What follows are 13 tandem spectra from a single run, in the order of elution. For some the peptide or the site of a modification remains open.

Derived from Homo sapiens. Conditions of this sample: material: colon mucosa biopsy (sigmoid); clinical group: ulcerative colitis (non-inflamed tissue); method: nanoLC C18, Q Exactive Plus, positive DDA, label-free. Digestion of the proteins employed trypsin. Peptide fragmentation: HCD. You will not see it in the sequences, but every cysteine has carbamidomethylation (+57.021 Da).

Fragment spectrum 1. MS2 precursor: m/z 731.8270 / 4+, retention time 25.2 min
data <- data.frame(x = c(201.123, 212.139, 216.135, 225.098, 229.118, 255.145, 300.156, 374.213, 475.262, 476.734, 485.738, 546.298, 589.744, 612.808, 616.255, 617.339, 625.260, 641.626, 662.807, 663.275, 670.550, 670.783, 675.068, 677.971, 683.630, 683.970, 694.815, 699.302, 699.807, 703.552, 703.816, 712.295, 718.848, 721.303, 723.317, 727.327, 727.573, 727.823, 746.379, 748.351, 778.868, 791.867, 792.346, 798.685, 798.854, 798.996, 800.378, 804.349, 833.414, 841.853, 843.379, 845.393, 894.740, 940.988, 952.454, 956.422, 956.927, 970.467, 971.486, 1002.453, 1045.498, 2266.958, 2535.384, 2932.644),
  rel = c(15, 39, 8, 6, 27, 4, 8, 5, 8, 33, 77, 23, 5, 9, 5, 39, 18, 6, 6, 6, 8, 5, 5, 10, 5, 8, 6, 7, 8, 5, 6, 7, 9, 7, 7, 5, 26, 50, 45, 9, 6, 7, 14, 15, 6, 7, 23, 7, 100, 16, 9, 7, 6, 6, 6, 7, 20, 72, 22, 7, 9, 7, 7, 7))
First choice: IDASKNEEDEGHSN(+0.98)SSPRHSEAATAQR, 60%; IDASKNEEDEGHSNSSPR(+0.98)HSEAATAQR, 30%
From protein: Heterogeneous nuclear ribonucleoprotein D0 (HNRNPD, Q14103)
Organism: Homo sapiens
Fragment annotation under the best match: 201.123: a2; 216.135: int. SK; 225.098: int. HS; 229.118: b2; 300.156: b3; 374.213: y3; 475.262: y4; 476.734: y9-H2O²⁺; 485.738: y9²⁺; 546.298: y5; 617.339: y6; 641.626: y18³⁺; 663.275: b12²⁺; 727.327: precursor-H2O⁴⁺; 727.573: precursor-NH3⁴⁺; 727.823: precursor-NH3⁴⁺ isotope; 746.379: y7; 748.351: y14-NH3²⁺; 791.867: y15-NH3²⁺; 800.378: y15²⁺; 833.414: y8; 952.454: y9-H2O; 970.467: y9

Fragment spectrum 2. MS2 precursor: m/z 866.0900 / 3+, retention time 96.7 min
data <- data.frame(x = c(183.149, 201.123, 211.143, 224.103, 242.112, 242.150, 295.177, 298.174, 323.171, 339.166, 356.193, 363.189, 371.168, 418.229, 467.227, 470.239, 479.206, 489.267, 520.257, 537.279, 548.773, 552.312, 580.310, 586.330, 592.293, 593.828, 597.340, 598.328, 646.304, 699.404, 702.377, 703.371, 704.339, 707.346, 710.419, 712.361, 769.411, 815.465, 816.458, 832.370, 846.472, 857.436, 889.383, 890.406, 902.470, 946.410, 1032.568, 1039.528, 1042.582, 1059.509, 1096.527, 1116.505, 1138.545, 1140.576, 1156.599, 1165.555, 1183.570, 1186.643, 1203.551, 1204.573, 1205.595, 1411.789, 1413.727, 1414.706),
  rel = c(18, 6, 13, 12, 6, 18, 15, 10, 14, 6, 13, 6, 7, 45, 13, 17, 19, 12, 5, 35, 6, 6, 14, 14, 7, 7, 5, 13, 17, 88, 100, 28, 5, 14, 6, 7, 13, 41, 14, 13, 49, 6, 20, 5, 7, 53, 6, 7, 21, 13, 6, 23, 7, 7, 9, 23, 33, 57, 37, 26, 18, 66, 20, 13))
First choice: PARPN(+0.98)LSGSSAGSPLSGLGGEGPGESEK, 90%
Modifications: deamidation on N5
Error: +2.7 ppm
From protein: EMILIN-1 (EMILIN1, Q9Y6C2)
Organism: Homo sapiens
Fragment annotation: 224.103: int. GSP-H2O; 242.112: int. GSP; 298.174: int. SPL; 363.189: y3; 520.257: b11²⁺; 537.279: b5; 548.773: b12²⁺; 592.293: b13²⁺; 646.304: y6; 707.346: y15²⁺; 832.370: y8; 889.383: y9; 946.410: y10; 1039.528: b11; 1059.509: y11; 1096.527: b12; 1116.505: y12; 1165.555: b13-H2O; 1183.570: b13; 1203.551: y13; 1205.595: y26-H2O²⁺

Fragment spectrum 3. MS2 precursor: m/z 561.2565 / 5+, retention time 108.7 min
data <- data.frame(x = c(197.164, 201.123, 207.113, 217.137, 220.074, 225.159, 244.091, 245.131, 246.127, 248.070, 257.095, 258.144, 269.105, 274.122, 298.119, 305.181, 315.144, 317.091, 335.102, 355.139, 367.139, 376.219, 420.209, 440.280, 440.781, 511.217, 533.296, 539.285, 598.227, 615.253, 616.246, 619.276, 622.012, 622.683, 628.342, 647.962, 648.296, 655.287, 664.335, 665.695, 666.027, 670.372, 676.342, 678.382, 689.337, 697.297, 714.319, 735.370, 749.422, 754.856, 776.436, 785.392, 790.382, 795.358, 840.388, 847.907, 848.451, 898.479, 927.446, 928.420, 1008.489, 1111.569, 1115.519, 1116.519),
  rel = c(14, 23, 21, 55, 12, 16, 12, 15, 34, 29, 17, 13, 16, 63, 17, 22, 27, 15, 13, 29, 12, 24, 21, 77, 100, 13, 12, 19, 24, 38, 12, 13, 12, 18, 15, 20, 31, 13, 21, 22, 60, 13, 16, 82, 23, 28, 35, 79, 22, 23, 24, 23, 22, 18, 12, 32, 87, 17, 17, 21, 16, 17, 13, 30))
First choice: WQEGNVFSCSVMHEALHNHYTQK, 50%; WQQGN(+0.98)VFSCSVMHEALHNHYTQK, 20%; WQQ(+0.98)GNVFSCSVMHEALHNHYTQK, 15%
Fragment annotation under the best match: 258.144: y2-NH3; 298.119: b2-NH3; 315.144: b2; 317.091: int. SCS-H2O; 335.102: int. SCS; 376.219: y3; 539.285: y4; 598.227: b5-NH3; 615.253: b5; 647.962: y16³⁺; 648.296: y16³⁺ isotope; 676.342: y5; 689.337: y11²⁺; 697.297: b6-NH3; 714.319: b6; 754.856: y12²⁺; 790.382: y6; 847.907: y14²⁺; 927.446: y7; 1111.569: y9

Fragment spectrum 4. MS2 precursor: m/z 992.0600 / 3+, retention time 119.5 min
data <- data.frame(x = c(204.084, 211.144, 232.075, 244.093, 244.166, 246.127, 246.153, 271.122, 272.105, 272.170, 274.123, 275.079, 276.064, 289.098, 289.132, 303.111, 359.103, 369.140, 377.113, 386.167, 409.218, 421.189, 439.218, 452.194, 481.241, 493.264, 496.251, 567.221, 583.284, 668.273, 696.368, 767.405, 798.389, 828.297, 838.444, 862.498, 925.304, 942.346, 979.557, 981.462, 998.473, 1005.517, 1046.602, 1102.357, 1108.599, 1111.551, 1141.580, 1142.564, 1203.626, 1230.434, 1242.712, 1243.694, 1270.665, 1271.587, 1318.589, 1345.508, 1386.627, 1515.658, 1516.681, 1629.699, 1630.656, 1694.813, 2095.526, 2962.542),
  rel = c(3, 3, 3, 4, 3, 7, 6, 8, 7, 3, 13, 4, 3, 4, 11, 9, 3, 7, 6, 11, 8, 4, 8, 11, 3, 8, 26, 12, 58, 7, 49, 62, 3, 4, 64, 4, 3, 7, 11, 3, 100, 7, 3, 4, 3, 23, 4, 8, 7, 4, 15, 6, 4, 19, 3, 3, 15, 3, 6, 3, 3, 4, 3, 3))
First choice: CKYDTCNCQNNEDCLCAALSSYAR with an M+1 precursor, 70%; CKYDTCNCQN(+0.98)NEDCLCAALSSYAR, 15%
From protein: Mucin-2 (MUC2, Q02817)
Organism: Homo sapiens
Fragment annotation under the best match: 232.075: int. CA; 244.093: int. NE; 246.127: int. CL-CO; 246.153: y2; 271.122: b2-H2O; 272.105: b2-NH3; 274.123: int. CL; 275.079: int. CN; 276.064: int. DC; 289.098: int. CQ; 289.132: b2; 303.111: int. CAA; 359.103: int. DTC-H2O; 377.113: int. DTC; 409.218: y3; 452.194: b3; 496.251: y4; 567.221: b4; 583.284: y5; 668.273: b5; 696.368: y6; 767.405: y7; 828.297: b6; 838.444: y8; 925.304: b7-NH3; 942.346: b7; 981.462: y9-NH3; 998.473: y9; 1102.357: b8; 1111.551: y10; 1230.434: b9; 1271.587: y11; 1386.627: y12; 1515.658: y13; 1629.699: y14

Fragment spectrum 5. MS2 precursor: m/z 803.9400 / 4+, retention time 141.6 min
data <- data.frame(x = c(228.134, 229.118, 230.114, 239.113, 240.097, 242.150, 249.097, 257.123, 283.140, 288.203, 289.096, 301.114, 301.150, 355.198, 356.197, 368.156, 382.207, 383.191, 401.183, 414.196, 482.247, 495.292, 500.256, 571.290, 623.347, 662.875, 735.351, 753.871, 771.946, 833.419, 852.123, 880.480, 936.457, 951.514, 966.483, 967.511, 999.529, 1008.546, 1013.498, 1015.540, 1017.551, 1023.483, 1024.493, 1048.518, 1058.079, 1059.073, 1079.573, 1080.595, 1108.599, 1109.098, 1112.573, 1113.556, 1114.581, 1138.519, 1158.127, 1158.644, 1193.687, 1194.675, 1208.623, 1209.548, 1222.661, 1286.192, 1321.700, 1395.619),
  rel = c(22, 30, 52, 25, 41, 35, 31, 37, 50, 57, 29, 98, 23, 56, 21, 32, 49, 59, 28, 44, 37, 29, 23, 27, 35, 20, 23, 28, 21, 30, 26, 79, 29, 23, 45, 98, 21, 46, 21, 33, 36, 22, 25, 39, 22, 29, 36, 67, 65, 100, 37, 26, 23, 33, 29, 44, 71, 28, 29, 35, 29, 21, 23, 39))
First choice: QTAVLQQQVTVNTEELKGTEVQLTELRR with an M+1 precursor, 90%
Modifications: none
From protein: Keratin, type I cytoskeletal 20 (KRT20, P35900)
Organism: Homo sapiens
Fragment annotation: 230.114: b2; 283.140: b3-H2O; 301.150: b3; 382.207: b4-H2O; 383.191: b4-NH3; 495.292: b5-H2O; 623.347: b6-H2O; 771.946: y13²⁺; 951.514: y16²⁺; 999.529: y17-H2O²⁺; 1008.546: y17²⁺; 1058.079: y18²⁺; 1079.573: b10-H2O; 1108.599: y19²⁺; 1109.098: y19²⁺ isotope; 1158.127: y20²⁺; 1286.192: y22²⁺

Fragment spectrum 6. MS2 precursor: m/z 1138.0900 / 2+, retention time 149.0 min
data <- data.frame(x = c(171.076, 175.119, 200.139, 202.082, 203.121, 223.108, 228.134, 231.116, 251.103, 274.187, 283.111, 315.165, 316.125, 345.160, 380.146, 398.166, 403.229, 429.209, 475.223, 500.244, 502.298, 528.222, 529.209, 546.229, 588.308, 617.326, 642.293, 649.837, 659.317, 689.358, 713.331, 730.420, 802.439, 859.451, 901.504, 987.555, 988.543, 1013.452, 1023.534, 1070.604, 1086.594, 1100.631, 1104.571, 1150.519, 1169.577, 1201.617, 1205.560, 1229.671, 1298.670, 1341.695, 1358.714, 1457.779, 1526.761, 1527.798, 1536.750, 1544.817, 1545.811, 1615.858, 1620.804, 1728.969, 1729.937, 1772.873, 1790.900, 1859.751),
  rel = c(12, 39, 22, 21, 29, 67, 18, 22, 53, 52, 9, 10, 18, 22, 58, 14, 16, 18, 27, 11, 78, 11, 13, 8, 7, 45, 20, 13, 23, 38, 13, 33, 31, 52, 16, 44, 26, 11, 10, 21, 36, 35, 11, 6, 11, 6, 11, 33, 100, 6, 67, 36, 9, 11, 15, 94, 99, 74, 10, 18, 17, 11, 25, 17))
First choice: MVNSNLASVEELKEIDVEVR with an M+1 precursor, 90%
Modifications: none
From protein: Pyruvate dehydrogenase E1 component subunit alpha, somatic form, mitochondrial (PDHA1, P08559)
Organism: Homo sapiens
Fragment annotation: 175.119: y1; 200.139: int. NL-CO; 202.082: int. NS; 203.121: a2; 228.134: int. NL; 231.116: b2; 274.187: y2; 315.165: int. SNL; 316.125: int. NSN; 345.160: b3; 403.229: y3; 429.209: int. NSNL; 502.298: y4; 528.222: b5-H2O; 529.209: b5-NH3; 546.229: b5; 617.326: y5; 642.293: b6-NH3; 659.317: b6; 713.331: b7-NH3; 859.451: y7; 987.555: y8; 1100.631: y9; 1229.671: y10; 1341.695: y11-NH3; 1358.714: y11; 1457.779: y12; 1526.761: b14-H2O; 1527.798: y13-NH3; 1544.817: y13; 1545.811: y13 isotope; 1615.858: y14; 1772.873: b16

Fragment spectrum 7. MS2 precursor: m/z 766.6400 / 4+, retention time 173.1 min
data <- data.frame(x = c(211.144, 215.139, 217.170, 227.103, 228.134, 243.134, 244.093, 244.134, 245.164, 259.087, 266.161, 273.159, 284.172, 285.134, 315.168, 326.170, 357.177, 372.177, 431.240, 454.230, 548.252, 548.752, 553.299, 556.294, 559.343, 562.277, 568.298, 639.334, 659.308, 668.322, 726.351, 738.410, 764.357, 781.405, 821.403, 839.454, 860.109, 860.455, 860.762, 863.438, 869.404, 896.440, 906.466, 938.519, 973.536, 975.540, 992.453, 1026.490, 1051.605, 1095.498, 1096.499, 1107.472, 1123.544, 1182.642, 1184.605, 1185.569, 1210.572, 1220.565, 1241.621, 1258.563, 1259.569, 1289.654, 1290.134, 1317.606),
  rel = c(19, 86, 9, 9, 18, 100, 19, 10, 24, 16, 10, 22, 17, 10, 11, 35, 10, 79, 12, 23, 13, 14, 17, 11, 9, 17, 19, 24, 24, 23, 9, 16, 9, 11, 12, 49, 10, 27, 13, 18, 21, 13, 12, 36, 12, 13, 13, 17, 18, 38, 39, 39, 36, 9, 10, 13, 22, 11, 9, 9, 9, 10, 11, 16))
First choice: IEEIPLDQVDIDKEN(+0.98)EMLVTVAHFHK, 40%; IEEIPLDQ(+0.98)VDIDKENEMLVTVAHFHK, 35%; IEEIPLDQVDIDKENEMLVTVAHFHK with an M+1 precursor, 20%
From protein: Ubiquitin carboxyl-terminal hydrolase 7 (USP7, Q93009)
Organism: Homo sapiens
Fragment annotation under the best match: 215.139: a2; 243.134: b2; 266.161: y2-H2O; 284.172: y2; 326.170: int. PLD; 357.177: int. LDQ; 372.177: b3; 431.240: y3; 454.230: int. PLDQ; 553.299: int. PLDQV; 568.298: y4; 639.334: y5; 668.322: int. PLDQVD; 738.410: y6; 839.454: y7; 938.519: y8; 1051.605: y9; 1182.642: y10; 1241.621: y21²⁺; 1290.134: y22²⁺

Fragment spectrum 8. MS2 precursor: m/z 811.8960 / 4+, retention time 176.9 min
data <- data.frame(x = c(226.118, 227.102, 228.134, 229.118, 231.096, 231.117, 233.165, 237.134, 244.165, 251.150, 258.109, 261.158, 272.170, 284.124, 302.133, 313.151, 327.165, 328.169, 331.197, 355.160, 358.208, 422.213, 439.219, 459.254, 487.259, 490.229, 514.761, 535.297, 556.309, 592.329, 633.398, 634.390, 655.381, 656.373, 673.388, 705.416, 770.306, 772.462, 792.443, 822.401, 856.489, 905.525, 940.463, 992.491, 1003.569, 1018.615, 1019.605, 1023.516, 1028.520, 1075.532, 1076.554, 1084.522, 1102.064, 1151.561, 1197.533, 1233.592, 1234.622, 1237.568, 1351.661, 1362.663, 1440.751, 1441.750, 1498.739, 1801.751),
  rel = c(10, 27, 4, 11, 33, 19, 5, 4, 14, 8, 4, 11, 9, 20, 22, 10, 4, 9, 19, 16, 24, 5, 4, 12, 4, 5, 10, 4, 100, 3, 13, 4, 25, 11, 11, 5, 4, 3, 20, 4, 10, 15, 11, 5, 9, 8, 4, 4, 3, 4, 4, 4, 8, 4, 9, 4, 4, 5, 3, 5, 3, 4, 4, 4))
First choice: MVPVPEGAYGNFFEEHCYVILHVPQSPK, 90%
Modifications: only the fixed ones
Error: +0.8 ppm
From protein: Villin-like protein (VILL, O15195)
Organism: Homo sapiens
Fragment annotation: 231.117: b2; 244.165: y2; 258.109: int. EGA; 284.124: int. PEG; 313.151: int. PQS; 328.169: b3; 331.197: y3; 355.160: int. PEGA; 459.254: y4; 556.309: y5; 655.381: y6; 792.443: y7; 905.525: y8; 1018.615: y9; 1440.751: y12; 1441.750: y12 isotope; 1498.739: y26-H2O²⁺

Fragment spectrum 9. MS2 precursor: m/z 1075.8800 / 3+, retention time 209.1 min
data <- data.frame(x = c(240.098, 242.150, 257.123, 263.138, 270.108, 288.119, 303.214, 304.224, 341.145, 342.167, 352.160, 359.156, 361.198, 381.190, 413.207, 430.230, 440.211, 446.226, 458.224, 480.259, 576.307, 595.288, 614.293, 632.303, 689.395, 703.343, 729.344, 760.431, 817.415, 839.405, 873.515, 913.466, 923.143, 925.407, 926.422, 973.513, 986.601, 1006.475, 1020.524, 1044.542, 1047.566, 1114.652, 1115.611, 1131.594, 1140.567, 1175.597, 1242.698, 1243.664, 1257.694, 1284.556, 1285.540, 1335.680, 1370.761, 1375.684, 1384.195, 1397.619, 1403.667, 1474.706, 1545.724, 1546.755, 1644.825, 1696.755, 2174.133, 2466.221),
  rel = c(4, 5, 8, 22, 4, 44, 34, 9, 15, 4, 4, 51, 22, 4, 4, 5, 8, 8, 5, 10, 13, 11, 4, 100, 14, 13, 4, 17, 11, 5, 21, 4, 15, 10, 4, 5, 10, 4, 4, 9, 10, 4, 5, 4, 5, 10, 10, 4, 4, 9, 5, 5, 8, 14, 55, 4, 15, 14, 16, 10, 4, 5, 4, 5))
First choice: SEAAVPPWVDTNDEETIQQQILALSADKR with an M+1 precursor, 90%
Modifications: none
From protein: Synapse-associated protein 1 (SYAP1, Q96A49)
Organism: Homo sapiens
Fragment annotation: 242.150: int. IQ; 257.123: int. QQ; 270.108: b3-H2O; 288.119: b3; 303.214: y2; 341.145: b4-H2O; 359.156: b4; 381.190: int. PPW; 430.230: a5; 440.211: b5-H2O; 458.224: b5; 480.259: int. VPPW; 576.307: y5; 595.288: int. PPWVD; 689.395: y6; 760.431: y7; 873.515: y8; 986.601: y9; 1114.652: y10; 1335.680: y23²⁺; 1370.761: y12; 1375.684: y24-NH3²⁺; 1384.195: y24²⁺

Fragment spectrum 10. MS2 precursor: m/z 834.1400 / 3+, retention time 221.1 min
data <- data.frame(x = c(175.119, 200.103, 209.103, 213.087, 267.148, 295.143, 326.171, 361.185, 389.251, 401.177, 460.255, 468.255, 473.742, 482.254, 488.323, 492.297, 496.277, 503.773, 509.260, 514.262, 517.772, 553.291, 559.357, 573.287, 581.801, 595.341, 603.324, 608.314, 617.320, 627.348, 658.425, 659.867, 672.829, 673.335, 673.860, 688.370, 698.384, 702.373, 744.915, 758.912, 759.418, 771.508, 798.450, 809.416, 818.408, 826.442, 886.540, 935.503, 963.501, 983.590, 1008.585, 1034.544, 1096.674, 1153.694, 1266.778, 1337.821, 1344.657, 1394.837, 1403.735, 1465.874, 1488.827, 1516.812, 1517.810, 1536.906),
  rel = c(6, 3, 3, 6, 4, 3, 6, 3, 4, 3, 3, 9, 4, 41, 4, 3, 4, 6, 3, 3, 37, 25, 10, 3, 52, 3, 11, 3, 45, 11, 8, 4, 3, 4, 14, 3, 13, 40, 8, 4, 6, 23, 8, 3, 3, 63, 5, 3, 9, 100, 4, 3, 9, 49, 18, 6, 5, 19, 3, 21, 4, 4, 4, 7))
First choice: RDELLAQHAAGALGLPDLVAVLTR with an M+1 precursor, 90%
Modifications: none
From protein: Epiplakin (EPPK1, P58107)
Organism: Homo sapiens
Fragment annotation: 175.119: y1; 200.103: int. AQ; 209.103: int. HA; 213.087: int. PD; 326.171: int. LPD; 389.251: y3; 401.177: b3; 473.742: b8-NH3²⁺; 482.254: b8²⁺; 488.323: y4; 492.297: y9²⁺; 496.277: int. PDLVA; 509.260: b9-NH3²⁺; 514.262: b4; 517.772: b9²⁺; 553.291: b10²⁺; 559.357: y5; 573.287: b11-NH3²⁺; 581.801: b11²⁺; 595.341: int. PDLVAV; 608.314: b12-H2O²⁺; 617.320: b12²⁺; 627.348: b5; 658.425: y6; 673.860: b13²⁺; 698.384: b6; 702.373: b14²⁺; 758.912: b15²⁺; 759.418: b15²⁺ isotope; 771.508: y7; 798.450: a7; 809.416: b7-NH3; 826.442: b7; 886.540: y8; 935.503: a8; 963.501: b8; 983.590: y9; 1034.544: b9; 1096.674: y10; 1153.694: y11; 1266.778: y12; 1337.821: y13; 1394.837: y14; 1403.735: b14; 1465.874: y15; 1488.827: a15; 1516.812: b15; 1517.810: b15 isotope; 1536.906: y16

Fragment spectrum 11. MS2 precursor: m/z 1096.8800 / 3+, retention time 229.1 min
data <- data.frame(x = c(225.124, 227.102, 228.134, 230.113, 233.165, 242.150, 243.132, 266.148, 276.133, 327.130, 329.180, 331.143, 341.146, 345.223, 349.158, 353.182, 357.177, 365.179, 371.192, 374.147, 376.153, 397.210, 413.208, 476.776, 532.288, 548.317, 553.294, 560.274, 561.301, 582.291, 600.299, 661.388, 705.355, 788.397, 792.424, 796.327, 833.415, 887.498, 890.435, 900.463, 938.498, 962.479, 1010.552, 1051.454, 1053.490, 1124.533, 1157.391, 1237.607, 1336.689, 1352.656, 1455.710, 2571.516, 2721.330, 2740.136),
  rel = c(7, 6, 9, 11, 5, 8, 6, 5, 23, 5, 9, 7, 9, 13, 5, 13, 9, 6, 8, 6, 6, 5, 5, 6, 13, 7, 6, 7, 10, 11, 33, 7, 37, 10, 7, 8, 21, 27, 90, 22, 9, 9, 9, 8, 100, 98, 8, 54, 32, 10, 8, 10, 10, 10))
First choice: ELQAGTPLSLFGDTYETQVIAYGQGSSEGLR with an M+1 precursor, 90%
Modifications: none
From protein: 3-hydroxyanthranilate 3,4-dioxygenase (HAAO, P46952)
Organism: Homo sapiens
Fragment annotation: 225.124: b2-H2O; 228.134: int. QV; 230.113: int. TQ; 242.150: int. LQ; 243.132: b2; 329.180: int. TQV; 345.223: y3; 353.182: y7²⁺; 371.192: b3; 561.301: y5; 582.291: b6-H2O; 600.299: b6; 705.355: y7; 792.424: b8-H2O; 833.415: y8; 890.435: y9; 1010.552: b10; 1053.490: y10; 1124.533: y11; 1237.607: y12; 1336.689: y13

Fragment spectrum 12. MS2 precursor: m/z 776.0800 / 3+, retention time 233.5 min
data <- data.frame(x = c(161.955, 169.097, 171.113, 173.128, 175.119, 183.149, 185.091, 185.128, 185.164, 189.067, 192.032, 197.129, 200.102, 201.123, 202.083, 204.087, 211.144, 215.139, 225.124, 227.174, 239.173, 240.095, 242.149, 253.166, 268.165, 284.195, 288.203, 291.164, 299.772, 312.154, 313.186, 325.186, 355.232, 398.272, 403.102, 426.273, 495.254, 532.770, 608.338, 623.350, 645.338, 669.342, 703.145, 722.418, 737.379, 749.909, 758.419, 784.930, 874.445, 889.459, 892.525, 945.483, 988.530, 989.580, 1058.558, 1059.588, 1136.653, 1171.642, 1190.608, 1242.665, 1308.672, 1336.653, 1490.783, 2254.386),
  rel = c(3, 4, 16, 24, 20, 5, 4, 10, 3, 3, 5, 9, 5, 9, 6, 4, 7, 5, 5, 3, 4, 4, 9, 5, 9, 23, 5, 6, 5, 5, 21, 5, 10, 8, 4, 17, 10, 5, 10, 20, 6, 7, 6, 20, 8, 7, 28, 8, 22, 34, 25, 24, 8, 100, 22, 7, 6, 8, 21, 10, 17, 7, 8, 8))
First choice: LRDPYIMVSN(+0.98)FPGIVTSFIR, 98%
Modifications: deamidation on N10
Error: -0.4 ppm
From protein: Sugar transporter SWEET1 (SLC50A1, Q9BRV3)
Organism: Homo sapiens
Fragment annotation: 171.113: int. GI; 173.128: int. VT-CO; 175.119: y1; 201.123: int. VT; 253.166: b2-NH3; 268.165: int. PGI; 288.203: y2; 623.350: y5; 645.338: b5; 669.342: b11²⁺; 722.418: y6; 758.419: b6; 889.459: b7; 892.525: y8; 988.530: b8; 989.580: y9; 1136.653: y10

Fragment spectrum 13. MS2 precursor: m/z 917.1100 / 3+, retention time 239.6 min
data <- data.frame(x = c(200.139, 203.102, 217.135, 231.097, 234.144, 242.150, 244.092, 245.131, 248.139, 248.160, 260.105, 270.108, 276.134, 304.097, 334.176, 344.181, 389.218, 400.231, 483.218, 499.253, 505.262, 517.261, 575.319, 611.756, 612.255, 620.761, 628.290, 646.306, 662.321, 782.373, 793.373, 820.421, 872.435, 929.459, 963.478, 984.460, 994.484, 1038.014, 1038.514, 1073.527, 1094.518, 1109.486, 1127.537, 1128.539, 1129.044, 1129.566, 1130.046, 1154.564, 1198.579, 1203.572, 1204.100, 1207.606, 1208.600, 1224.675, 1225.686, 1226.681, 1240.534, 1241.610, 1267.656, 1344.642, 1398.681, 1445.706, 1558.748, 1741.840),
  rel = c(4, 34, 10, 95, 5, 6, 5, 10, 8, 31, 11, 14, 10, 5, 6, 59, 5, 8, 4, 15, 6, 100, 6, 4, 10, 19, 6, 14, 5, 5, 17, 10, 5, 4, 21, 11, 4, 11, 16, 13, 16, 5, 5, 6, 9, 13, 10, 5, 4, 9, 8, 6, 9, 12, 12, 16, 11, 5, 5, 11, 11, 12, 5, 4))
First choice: TELMQ(+0.98)ASLDQSVTHLMGLFEPGDTK, 55%; TELMQASLDQSVTHLMGLFEPGDTK with an M+1 precursor, 40%
From protein: Intestinal-type alkaline phosphatase (ALPI, P09923)
Organism: Homo sapiens
Fragment annotation under the best match: 203.102: a2; 217.135: int. LM-CO; 231.097: b2; 244.092: int. DQ; 245.131: int. LM; 248.160: y2; 270.108: int. PGD; 344.181: b3; 499.253: y5-H2O; 517.261: y5; 628.290: y6-H2O; 646.306: y6; 793.373: y7; 963.478: y9; 994.484: y18²⁺; 1038.014: y19²⁺; 1038.514: y19²⁺ isotope; 1073.527: y20²⁺; 1094.518: y10; 1129.044: y21-H2O²⁺; 1203.572: y22²⁺; 1207.606: y11; 1344.642: y12; 1445.706: y13; 1741.840: y16-H2O